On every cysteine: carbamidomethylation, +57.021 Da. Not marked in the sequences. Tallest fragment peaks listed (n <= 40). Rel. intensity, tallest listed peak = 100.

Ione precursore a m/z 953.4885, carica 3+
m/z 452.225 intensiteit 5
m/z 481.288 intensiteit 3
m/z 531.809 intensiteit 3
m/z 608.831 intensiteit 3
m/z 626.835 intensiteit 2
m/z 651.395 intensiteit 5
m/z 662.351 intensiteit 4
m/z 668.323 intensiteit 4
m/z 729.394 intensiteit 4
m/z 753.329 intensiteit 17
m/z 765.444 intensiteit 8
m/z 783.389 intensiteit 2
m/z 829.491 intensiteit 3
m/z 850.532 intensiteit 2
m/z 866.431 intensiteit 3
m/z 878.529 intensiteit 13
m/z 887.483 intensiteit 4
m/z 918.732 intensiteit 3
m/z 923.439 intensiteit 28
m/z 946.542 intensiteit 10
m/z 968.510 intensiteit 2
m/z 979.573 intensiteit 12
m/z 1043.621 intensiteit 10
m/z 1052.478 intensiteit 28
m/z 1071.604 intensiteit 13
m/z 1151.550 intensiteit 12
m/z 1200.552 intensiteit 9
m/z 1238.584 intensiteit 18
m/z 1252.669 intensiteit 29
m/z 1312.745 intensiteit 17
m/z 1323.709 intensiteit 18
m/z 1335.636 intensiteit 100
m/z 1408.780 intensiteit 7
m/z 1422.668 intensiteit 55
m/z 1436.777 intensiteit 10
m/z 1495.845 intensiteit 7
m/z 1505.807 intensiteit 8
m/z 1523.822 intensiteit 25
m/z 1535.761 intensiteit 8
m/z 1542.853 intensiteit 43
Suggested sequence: RQPVGLNLTTGDALSPSVEGIWDNYR
Estimated confidence: 99%
PTMs: none; Elemental formula: C125H196N36O41; Calculated mass: 2857.4359 Da; Protein's organism: Toxoplasma gondii
Annotated peaks: 452.225 -> y(3), 481.288 -> b(4), 531.809 -> b(10)-H2O(2+), 626.835 -> b(12)(2+), 651.395 -> b(6), 662.351 -> b(13)(2+), 668.323 -> y(11)(2+), 753.329 -> y(5), 765.444 -> b(7), 850.532 -> a(8), 866.431 -> y(6), 878.529 -> b(8), 923.439 -> y(7), 968.510 -> b(19)(2+), 979.573 -> b(9), 1052.478 -> y(8), 1151.550 -> y(9), 1238.584 -> y(10), 1252.669 -> b(12), 1323.709 -> b(13), 1335.636 -> y(11), 1422.668 -> y(12), 1436.777 -> b(14), 1505.807 -> b(15)-H2O, 1523.822 -> b(15), 1535.761 -> y(13)

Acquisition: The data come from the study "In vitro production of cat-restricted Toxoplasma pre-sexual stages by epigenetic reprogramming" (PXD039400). The study covers Homo sapiens and Toxoplasma gondii RH. Digest: trypsin. The data come from Q Exactive HF.